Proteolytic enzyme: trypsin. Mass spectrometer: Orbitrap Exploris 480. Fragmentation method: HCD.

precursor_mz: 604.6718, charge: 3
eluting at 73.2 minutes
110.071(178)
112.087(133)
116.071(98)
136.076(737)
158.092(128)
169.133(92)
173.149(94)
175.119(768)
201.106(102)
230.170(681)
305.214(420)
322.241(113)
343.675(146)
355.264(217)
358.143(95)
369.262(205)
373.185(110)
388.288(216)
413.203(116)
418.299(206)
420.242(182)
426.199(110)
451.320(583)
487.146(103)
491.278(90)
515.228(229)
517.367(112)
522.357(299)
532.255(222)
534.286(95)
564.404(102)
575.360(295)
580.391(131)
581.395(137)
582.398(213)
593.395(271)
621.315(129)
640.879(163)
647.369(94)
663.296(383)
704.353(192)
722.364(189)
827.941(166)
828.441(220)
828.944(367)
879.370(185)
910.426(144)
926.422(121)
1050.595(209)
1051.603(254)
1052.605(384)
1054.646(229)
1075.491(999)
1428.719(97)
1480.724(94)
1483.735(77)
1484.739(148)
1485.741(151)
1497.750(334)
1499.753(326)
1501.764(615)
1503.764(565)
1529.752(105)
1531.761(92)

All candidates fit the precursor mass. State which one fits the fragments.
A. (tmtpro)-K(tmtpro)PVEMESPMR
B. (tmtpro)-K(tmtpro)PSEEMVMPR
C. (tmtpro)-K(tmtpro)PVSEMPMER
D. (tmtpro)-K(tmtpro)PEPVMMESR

Answer: C

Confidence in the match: 99%
Fragment assignments:
1075.49: y9
175.12: y1
305.21: intact tag
663.30: y5
575.36: b5(2+)
515.23: y4-NH3
532.26: y4
369.26: b1(2+)
879.37: y7
640.88: b6(2+)
112.09: R-NH3 immonium
158.09: y1-NH3
413.20: internal PVSE
358.14: internal EMP